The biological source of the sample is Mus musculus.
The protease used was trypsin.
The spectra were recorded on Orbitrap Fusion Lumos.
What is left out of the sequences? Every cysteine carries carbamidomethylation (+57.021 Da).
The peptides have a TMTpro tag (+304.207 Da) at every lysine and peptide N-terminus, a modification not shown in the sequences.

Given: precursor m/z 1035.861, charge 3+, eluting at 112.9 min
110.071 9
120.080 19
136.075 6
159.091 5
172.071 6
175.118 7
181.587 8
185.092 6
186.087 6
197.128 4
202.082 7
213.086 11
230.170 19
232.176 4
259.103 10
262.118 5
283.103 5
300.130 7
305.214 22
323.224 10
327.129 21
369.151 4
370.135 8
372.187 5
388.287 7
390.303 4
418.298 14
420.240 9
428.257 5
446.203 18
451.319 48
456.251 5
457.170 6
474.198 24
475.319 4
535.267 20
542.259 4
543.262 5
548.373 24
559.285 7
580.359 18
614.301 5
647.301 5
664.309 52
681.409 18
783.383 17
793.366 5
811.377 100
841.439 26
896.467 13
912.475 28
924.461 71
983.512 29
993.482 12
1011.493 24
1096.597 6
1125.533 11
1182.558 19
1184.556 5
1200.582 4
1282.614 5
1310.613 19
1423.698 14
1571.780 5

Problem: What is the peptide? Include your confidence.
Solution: DDEFLSNGQLLPDNFIAACTEK (confidence 99%)

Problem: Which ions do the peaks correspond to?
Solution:
b4: 811.377
b5: 924.461
b3: 664.309
y1: 451.319
y6: 983.512
y5: 912.475
y4: 841.439
internal PDNF: 474.198
b6: 1011.493
intact tag: 305.214
internal PDN: 327.129
b2: 535.267
b9: 1310.613
b8: 1182.558
imm(F): 120.080
y3: 681.409
y2: 580.359
a4: 783.383
b10: 1423.698
a5: 896.467
b6-H2O: 993.482
b7: 1125.533
internal PD: 213.086
internal SNG: 259.103
b1: 420.240
internal SN: 202.082
internal NGQ: 300.130
y7: 1096.597
internal GQ: 186.087
internal NG: 172.071
internal PD-CO: 185.092
a9: 1282.614
internal LSNG: 372.187
internal NF: 262.118
b4-H2O: 793.366

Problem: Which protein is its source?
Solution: S-formylglutathione hydrolase (Esd, Q9R0P3), residues 225 to 246.

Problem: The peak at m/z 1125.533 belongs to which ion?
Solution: The peak at m/z 1125.533 comes from b7, that is, the first 7 residues (DDEFLSN), charge 1+.

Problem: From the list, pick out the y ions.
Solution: y1, y2, y3, y4, y5, y6 and y7.

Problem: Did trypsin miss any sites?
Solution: There are none.